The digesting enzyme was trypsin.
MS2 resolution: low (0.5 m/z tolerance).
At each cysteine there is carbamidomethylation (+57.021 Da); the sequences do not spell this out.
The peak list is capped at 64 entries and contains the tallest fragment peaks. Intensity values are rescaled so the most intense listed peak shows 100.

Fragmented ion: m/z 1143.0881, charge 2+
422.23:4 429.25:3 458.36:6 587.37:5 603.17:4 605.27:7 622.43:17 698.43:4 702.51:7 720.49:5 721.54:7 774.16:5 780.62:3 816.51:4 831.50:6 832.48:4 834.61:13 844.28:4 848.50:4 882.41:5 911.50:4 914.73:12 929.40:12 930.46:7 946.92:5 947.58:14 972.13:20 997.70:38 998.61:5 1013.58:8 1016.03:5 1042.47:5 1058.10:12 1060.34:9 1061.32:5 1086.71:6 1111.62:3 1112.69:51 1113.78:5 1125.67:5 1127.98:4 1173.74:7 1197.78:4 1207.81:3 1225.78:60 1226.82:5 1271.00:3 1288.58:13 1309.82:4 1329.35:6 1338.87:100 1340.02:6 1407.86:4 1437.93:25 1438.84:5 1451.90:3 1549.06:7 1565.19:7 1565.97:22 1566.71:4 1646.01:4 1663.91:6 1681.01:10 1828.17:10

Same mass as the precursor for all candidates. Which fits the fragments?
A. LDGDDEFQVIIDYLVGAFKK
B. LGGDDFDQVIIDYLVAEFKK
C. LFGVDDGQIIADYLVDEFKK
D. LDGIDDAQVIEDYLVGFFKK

B. b and y ions matched in the spectrum: 2 for A, 27 for B, 5 for C and 2 for D.

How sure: very high, 99%
Fragment annotation: 422.23 (y3), 458.36 (b5), 587.37 (b6-H2O), 605.27 (b6), 622.43 (y5), 702.51 (b7-H2O), 720.49 (b7), 721.54 (y6), 816.51 (y7-H2O), 831.50 (b8-NH3), 834.61 (y7), 848.50 (b8), 914.73 (y15 2+), 929.40 (b9-H2O), 947.58 (b9), 972.13 (y16 2+), 997.70 (y8), 998.61 (y8 isotope), 1058.10 (y18 2+), 1086.71 (y19 2+), 1112.69 (y9), 1113.78 (y9 isotope), 1173.74 (b11), 1207.81 (y10-H2O), 1225.78 (y10), 1226.82 (y10 isotope), 1288.58 (b12), 1338.87 (y11), 1340.02 (y11 isotope), 1437.93 (y12), 1438.84 (y12 isotope), 1451.90 (b13), 1565.97 (y13), 1646.01 (b15-H2O), 1663.91 (b15), 1681.01 (y14), 1828.17 (y15)